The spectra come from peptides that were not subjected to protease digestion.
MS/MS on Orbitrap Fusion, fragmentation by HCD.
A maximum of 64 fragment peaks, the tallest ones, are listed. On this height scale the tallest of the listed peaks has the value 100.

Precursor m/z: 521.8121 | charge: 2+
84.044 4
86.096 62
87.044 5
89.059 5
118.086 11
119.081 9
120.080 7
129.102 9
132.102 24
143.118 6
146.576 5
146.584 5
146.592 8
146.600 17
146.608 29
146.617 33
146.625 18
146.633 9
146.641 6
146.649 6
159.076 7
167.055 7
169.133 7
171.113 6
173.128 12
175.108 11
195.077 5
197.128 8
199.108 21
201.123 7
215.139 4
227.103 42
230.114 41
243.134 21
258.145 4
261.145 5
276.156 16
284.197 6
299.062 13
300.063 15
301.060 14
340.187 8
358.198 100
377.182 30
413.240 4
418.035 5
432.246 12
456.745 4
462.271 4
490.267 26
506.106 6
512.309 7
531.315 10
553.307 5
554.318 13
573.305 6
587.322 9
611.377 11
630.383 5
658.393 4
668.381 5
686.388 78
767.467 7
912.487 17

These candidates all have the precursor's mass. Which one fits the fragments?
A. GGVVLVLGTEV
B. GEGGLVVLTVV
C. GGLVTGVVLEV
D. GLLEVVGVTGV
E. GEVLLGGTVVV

D fits best. b and y ion matches: 1 for A, 1 for B, 1 for C, 12 for D and 3 for E.

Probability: 99%
Interpreted peaks: 118.09 [y1], 175.11 [y2], 276.16 [y3], 432.25 [y5], 531.32 [y6], 630.38 [y7], 171.11 [b2], 284.20 [b3], 413.24 [b4], 512.31 [b5], 611.38 [b6], 767.47 [b8], 258.15 [y3-18], 143.12 [a2], 84.04 [imm. E-18], 86.10 [imm. L/I]
Probably co-isolated: TQFLPVPEL (2+, m/z 522.29): 132.10 [y1], 230.11 [b2], 261.15 [y2], 358.20 [y3], 377.18 [b3], 490.27 [b4], 554.32 [y5], 587.32 [b5], 686.39 [b6], 912.49 [b8]